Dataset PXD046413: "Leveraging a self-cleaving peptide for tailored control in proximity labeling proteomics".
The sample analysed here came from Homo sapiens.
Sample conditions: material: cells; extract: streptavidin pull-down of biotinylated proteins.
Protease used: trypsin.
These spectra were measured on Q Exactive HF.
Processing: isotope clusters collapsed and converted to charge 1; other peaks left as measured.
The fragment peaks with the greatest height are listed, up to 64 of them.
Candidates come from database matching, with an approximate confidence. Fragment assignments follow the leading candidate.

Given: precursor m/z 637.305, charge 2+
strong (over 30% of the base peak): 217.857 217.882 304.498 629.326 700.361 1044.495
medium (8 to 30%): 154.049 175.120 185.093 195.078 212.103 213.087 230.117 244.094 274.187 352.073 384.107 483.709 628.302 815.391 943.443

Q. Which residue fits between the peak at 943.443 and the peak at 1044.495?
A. The gap is 101.052, which matches threonine (T), residue mass 101.048.

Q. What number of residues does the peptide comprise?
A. Length: 11 residues.

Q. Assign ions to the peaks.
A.
ion	m/z
y6	700.361
y5	629.326
y9	1044.495
y8	943.443
y7	815.391
precursor-H2O^2	628.302
y1	175.120
b2-H2O	212.103
int(QD)	244.094
y2	274.187
b2	230.117
b2-NH3	213.087

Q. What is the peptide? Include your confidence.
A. QTTQDAPEEVR
How sure: 99%

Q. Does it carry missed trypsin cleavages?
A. Zero.

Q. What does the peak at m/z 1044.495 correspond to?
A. m/z 1044.495 = y9; the last 9 residues (TQDAPEEVR), charge 1+.

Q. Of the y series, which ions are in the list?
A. y1, y2, y5, y6, y7, y8 and y9.